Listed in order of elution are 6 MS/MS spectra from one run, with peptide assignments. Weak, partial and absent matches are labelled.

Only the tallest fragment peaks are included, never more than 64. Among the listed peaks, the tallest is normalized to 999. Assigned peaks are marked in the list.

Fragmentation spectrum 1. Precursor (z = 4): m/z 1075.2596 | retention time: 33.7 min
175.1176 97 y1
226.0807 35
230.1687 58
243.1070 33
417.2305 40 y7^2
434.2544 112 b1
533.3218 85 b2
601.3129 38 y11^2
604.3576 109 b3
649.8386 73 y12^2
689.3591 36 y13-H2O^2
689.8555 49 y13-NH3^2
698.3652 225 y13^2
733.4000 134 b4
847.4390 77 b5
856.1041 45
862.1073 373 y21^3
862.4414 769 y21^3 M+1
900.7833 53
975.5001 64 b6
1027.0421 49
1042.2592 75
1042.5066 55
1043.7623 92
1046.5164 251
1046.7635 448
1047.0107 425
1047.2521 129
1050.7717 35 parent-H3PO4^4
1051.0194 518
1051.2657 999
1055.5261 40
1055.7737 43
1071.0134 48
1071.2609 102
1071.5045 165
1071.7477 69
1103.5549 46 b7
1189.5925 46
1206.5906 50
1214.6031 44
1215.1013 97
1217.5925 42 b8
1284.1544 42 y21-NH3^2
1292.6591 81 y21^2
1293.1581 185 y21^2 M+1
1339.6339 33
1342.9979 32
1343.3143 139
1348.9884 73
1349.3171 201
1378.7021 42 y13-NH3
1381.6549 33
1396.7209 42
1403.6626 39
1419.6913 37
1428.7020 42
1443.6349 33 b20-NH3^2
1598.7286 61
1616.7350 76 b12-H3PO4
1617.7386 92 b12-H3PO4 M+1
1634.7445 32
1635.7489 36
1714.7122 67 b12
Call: [TMTpro]-EVAENQQNQS[Phospho]SDPEEEK[TMTpro]GSQPPPAAESQSSLRR [50%]; else [TMTpro]-EVAENQQNQSS[Phospho]DPEEEK[TMTpro]GSQPPPAAESQSSLRR [35%]
Too few site-determining ions to place the modification firmly.
Taxon: Homo sapiens

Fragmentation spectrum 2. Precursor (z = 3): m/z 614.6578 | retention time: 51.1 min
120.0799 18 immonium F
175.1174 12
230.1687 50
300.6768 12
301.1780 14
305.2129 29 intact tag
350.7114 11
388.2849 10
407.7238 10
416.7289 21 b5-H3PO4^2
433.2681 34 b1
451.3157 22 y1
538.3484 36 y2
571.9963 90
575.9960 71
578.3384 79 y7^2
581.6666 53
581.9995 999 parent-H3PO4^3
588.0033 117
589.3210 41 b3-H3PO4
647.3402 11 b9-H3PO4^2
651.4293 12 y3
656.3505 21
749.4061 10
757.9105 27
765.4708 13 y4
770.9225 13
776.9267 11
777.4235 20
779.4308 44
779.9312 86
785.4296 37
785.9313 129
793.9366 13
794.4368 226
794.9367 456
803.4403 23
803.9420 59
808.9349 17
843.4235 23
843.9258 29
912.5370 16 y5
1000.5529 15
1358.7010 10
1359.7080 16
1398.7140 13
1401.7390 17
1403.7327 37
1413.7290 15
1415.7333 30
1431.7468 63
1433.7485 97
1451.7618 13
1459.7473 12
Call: [TMTpro]-QS[Phospho]SSRFNLSK[TMTpro] [50%]; else [TMTpro]-QSS[Phospho]SRFNLSK[TMTpro] [50%]
Too few site-determining ions to place the modification firmly.

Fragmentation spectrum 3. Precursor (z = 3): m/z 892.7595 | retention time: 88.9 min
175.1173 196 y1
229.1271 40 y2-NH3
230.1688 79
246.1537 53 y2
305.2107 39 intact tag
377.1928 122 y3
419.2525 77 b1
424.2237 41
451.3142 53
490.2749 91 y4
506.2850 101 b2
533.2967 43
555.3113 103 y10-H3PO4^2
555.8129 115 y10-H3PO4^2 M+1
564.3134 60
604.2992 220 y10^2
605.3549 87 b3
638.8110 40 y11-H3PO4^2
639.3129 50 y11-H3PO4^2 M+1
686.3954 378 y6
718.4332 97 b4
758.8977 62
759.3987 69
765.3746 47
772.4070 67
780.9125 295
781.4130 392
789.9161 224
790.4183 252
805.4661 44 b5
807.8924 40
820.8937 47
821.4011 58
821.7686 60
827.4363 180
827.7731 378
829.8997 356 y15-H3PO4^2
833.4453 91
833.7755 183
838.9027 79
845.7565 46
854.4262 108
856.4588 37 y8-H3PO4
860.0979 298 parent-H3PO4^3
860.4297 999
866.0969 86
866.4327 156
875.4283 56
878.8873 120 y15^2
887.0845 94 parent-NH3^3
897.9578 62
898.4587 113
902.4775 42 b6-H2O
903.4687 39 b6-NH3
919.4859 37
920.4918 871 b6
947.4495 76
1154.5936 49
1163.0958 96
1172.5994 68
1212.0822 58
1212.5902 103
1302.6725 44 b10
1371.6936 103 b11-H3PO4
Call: [TMTpro]-NSVLSDPGLDS[Phospho]PRTS[Phospho]PVIMAR [90%]; else [TMTpro]-NSVLSDPGLDS[Phospho]PRT[Phospho]SPVIMAR [5%]
Too few site-determining ions to place the modification firmly.
Mods: a TMTpro tag on the N-terminus, phosphorylation on S11 and phosphorylation on S15
Calculated mass: 2675.2716 Da
Matched intensity: 44%
Cleavages seen: 13 of 20
Taxon: Homo sapiens

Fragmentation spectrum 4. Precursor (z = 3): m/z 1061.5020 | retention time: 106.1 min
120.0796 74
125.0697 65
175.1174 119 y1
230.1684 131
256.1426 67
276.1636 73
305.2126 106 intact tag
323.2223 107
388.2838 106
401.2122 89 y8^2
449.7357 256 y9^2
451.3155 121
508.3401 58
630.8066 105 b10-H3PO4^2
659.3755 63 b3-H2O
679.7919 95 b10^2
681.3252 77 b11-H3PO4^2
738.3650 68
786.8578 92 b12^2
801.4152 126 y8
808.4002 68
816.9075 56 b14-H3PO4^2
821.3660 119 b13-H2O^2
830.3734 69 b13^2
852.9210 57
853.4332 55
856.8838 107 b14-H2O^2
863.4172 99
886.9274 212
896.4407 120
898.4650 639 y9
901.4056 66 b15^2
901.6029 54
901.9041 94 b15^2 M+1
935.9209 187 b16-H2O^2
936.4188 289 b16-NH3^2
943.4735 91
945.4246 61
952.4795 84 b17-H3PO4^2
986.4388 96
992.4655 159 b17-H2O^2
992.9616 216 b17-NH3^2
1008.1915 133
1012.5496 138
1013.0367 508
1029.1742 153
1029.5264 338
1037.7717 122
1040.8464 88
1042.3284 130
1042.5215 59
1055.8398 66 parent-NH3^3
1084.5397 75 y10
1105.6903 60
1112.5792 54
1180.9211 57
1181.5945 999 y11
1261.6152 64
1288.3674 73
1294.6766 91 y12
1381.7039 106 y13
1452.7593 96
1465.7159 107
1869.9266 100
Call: [TMTpro]-RESGSGPS[Phospho]TDTLSAASLPWPPGSSQLGR [40%]; else [TMTpro]-RES[Phospho]GSGPSTDTLSAASLPWPPGSSQLGR [20%]; else [TMTpro]-RESGS[Phospho]GPSTDTLSAASLPWPPGSSQLGR [20%]; else [TMTpro]-RESGSGPST[Phospho]DTLSAASLPWPPGSSQLGR [15%]
Too few site-determining ions to place the modification firmly.
Taxon: Homo sapiens

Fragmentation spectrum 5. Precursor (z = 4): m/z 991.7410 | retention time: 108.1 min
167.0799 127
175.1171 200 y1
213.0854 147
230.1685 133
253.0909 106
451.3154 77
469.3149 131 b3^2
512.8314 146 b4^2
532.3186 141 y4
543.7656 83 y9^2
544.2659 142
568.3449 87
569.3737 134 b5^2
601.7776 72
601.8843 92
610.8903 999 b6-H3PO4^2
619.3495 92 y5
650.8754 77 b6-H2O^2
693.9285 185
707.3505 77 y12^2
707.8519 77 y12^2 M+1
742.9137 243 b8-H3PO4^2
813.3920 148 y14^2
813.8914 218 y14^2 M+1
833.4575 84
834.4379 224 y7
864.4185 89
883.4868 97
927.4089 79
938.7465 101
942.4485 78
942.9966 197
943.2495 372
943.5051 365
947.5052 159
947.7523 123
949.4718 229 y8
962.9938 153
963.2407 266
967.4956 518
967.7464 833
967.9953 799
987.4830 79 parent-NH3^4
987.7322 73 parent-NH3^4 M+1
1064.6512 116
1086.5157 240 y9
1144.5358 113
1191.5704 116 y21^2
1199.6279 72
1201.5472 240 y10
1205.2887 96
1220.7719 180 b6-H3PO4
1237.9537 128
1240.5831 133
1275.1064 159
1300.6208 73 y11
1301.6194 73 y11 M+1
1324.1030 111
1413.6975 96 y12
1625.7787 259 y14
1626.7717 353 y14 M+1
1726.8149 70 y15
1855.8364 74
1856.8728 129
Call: [TMTpro]-K[TMTpro]TVSLT[Phospho]PS[Phospho]PTTQVETPDLVDHDNTSPLFR [98%]
Mods: a TMTpro tag on the N-terminus, a TMTpro tag on K1, phosphorylation on T6 and phosphorylation on S8
Calculated mass: 3962.9565 Da
Matched intensity: 43%
Cleavages seen: 15 of 28
Taxon: Homo sapiens

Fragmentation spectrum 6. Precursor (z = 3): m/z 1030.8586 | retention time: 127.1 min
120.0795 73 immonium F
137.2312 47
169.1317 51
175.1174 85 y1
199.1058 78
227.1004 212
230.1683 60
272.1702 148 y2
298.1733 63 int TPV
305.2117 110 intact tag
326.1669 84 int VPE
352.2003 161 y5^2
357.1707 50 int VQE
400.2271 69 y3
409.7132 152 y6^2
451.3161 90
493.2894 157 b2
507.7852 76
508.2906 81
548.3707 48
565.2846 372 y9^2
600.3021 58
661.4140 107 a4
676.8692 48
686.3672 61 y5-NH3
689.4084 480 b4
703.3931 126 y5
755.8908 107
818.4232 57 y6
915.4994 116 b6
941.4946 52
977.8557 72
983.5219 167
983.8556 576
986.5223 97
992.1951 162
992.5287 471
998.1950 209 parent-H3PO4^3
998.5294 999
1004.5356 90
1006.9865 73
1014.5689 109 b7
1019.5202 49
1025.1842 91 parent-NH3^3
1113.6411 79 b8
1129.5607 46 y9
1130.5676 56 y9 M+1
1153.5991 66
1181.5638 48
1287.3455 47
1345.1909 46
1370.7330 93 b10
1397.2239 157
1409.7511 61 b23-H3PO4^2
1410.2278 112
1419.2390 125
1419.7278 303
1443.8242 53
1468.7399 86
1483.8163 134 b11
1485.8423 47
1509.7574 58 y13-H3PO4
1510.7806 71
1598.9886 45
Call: [TMTpro]-STPVPEVVQELPLTS[Phospho]PVDDFRQPR [95%]
Mods: a TMTpro tag on the N-terminus and phosphorylation on S15
Calculated mass: 3089.5759 Da
Matched intensity: 41%
Cleavages seen: 13 of 23
Taxon: Homo sapiens

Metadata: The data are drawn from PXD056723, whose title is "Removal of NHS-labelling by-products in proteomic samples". Species in the dataset: Homo sapiens and Bos taurus. Recorded for this sample: strain: Expi293; material: cell line tryptic peptides; treatment: pooled quench conditions; extract: phosphopeptide enriched (Zr IMAC); pooled channels: Tris, hydroxylamine, methylamine quench. The digesting enzyme was trypsin. Which instrument and fragmentation? Orbitrap Ascend and HCD.